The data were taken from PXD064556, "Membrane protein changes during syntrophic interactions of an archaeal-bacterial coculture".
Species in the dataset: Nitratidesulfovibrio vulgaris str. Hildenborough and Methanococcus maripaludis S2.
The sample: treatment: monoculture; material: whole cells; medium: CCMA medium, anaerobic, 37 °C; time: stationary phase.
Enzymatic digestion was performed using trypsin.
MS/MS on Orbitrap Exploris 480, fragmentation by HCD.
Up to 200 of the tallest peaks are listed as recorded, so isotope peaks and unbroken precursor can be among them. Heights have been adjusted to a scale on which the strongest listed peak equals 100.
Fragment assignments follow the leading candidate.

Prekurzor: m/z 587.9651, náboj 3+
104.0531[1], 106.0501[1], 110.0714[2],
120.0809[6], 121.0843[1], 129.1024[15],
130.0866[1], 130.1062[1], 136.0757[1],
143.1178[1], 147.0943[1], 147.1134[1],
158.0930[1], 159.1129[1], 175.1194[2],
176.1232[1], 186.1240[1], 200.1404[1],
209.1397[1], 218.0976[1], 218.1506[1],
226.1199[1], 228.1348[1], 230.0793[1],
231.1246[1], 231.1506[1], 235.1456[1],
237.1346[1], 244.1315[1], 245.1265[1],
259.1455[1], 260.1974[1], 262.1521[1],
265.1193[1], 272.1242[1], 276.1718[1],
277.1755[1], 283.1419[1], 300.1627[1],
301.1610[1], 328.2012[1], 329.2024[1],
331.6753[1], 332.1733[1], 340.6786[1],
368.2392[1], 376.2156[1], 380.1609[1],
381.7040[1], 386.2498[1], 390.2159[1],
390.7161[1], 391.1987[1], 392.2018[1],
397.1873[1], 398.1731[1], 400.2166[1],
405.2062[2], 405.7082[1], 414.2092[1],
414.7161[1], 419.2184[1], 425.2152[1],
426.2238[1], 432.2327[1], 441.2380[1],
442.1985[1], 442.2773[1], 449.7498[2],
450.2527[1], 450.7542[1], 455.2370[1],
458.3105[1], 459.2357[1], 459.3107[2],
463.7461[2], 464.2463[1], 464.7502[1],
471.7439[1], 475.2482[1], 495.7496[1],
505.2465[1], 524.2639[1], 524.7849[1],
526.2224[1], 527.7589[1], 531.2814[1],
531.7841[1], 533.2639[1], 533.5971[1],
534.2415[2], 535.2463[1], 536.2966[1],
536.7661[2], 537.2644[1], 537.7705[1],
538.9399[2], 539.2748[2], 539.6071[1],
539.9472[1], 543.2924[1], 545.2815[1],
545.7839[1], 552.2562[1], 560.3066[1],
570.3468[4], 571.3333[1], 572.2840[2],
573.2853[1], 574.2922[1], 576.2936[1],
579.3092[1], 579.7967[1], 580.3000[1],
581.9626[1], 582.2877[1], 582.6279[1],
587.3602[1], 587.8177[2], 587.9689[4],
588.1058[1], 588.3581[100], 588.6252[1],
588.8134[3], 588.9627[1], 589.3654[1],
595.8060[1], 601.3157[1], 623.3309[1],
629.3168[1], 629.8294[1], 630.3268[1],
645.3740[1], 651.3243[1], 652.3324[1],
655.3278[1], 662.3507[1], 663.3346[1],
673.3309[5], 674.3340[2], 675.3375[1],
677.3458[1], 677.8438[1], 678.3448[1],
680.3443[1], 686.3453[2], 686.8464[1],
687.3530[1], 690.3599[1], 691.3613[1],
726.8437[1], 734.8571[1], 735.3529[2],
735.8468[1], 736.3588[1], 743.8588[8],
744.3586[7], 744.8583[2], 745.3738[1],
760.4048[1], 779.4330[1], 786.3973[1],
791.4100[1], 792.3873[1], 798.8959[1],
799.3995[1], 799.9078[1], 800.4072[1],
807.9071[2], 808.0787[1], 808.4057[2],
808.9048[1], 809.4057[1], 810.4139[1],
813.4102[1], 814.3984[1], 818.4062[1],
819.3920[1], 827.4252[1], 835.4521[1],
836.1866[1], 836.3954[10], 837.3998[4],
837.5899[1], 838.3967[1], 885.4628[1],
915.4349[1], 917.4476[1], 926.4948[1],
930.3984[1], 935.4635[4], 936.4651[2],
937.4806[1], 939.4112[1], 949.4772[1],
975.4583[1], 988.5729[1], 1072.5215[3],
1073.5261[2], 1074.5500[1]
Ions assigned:
ion	m/z
y(1) +R	175.1194
y(2) +S	262.1521
y(3) +Y	425.2152
y(4) +F	572.2840
y(5) +T	673.3309
y(6) +Y	836.3954
y(7) +V	935.4635
y(8) +H	1072.5215
y(8)++	536.7661
y(11)++ +NGK	686.3453
y(12)++ +D	743.8588
y(13)++ +K	807.9071
y(13)+++	538.9399
b(2) +FK	276.1718
b(3) +D	391.1987
b(4) +N	505.2465
b(6) +GK	690.3599
b(7) +H	827.4252
b(7)++	414.2092
b(8) +V	926.4948
b(8)++	463.7461
b(9)++ +Y	545.2815
b(10)++ +T	595.8060
y(1)-NH3	158.0930
y(2)-NH3	245.1265
y(5)-H2O	655.3278
y(7)-H2O	917.4476
y(7)-H2O++	459.2357
y(8)-H2O++	527.7589
y(11)-H2O++	677.3458
y(12)-H2O++	734.8571
y(12)-NH3++	735.3529
y(13)-H2O++	798.8959
y(13)-NH3++	799.3995
b(2)-NH3	259.1455
b(7)-H2O++	405.2062
b(8)-NH3++	455.2370
p-H2O+++	581.9626
p-NH3+++	582.2877
internal GK	186.1240
internal HV-CO	209.1397
internal DN	230.0793
internal HV	237.1346
internal KD	244.1315
internal YT	265.1193
internal FYS-H2O	380.1609
internal FYS	398.1731
Imm-H	110.0714
Imm-F	120.0809
Imm-Y	136.0757
Imm-F isotope	121.0843
y(1) isotope	176.1232
b(2) isotope	277.1755
b(3) isotope	392.2018
b(7)-H2O++ isotope	405.7082
b(8)++ isotope	464.2463
b(8)++ 2nd isotope	464.7502
y(8)++ isotope	537.2644
y(8)++ 2nd isotope	537.7705
y(13)+++ isotope	539.2748
y(13)+++ 2nd isotope	539.6071
b(9)++ isotope	545.7839
y(4) isotope	573.2853
y(4) 2nd isotope	574.2922
y(5) isotope	674.3340
y(5) 2nd isotope	675.3375
y(11)-H2O++ isotope	677.8438
y(11)-H2O++ 2nd isotope	678.3448
y(11)++ isotope	686.8464
y(11)++ 2nd isotope	687.3530
b(6) isotope	691.3613
y(12)++ isotope	744.3586
y(12)++ 2nd isotope	744.8583
y(13)-NH3++ isotope	799.9078
y(13)-NH3++ 2nd isotope	800.4072
y(13)++ isotope	808.4057
y(13)++ 2nd isotope	808.9048
y(13)++ 3rd isotope	809.4057
y(6) isotope	837.3998
y(6) 2nd isotope	838.3967
y(7) isotope	936.4651
y(8) isotope	1073.5261
Leading candidate: FKDNGKHVYTFYSR
Confidence: 99%
Other candidates: nothing close
Mods: none
Precursor error: +5.7 ppm
Matched intensity: 38%
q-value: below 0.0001
Protein: Formylmethanofuran dehydrogenase subunit E related protein (MMP0965, Q6LYM5)
Residues: 70-83
Observed mass: 1760.873 Da
Order taken from the database: G5-K6